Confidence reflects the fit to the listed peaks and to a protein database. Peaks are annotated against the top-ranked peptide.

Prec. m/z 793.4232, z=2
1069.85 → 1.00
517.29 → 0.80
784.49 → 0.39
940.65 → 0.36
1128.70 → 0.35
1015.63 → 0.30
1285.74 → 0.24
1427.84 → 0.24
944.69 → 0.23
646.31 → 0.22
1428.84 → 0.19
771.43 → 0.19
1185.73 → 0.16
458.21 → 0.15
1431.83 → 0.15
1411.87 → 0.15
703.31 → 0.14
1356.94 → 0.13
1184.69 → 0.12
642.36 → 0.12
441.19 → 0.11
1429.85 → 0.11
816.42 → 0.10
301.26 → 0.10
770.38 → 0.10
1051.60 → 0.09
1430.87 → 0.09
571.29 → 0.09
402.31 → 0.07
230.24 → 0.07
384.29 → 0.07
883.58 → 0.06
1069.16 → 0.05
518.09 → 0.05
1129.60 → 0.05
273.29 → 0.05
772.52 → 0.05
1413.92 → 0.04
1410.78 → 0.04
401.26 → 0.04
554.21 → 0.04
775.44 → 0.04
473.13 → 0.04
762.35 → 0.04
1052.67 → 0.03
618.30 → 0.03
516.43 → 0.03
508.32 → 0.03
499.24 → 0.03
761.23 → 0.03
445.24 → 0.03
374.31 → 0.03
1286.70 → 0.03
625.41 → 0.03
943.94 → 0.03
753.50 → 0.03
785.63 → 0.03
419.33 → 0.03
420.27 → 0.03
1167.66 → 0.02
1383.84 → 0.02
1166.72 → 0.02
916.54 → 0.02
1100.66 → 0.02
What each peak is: 1069.85 y(10), 517.29 b(3), 784.49 precursor-H2O(2+), 940.65 y(9), 1128.70 b(9), 1015.63 b(8), 1285.74 y(12), 944.69 b(7), 646.31 b(4), 1185.73 b(10), 458.21 y(4), 1411.87 b(12), 703.31 b(5), 1184.69 y(11), 642.36 y(6), 441.19 y(4)-NH3, 816.42 b(6), 301.26 b(1), 770.38 y(7), 1051.60 y(10)-H2O, 571.29 y(5), 402.31 b(2), 883.58 y(8), 518.09 b(3) 13C, 1129.60 b(9) 13C, 273.29 a(1), 401.26 y(3), 618.30 a(4), 499.24 b(3)-H2O, 374.31 a(2), 1286.70 y(12) 13C, 625.41 y(6)-NH3, 753.50 y(7)-NH3, 1383.84 a(12), 1166.72 y(11)-H2O, 916.54 a(7), 1100.66 a(9)
Hits: {"(+229.16)-ATDEGLQALGPER": "99%"}
Elemental formula: C64[13C]4H113N18[15N]O24 | Intensity explained: 76% | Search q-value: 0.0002 | From protein: Alpha-glucosidase 2 (PAPYR_2703, A0ABQ8UNW1) | Species: Paratrimastix pyriformis | Order not shown by the fragments: P11-E12

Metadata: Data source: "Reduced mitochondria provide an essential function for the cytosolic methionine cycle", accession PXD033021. Sample from Paratrimastix pyriformis. Sample conditions: material: cells; tmt channels: differential centrifugation subcellular fractions (LOPIT). The digest was prepared with trypsin. Instrument and fragmentation method: Orbitrap Fusion, CID. Fragment m/z values are accurate only to about 0.5.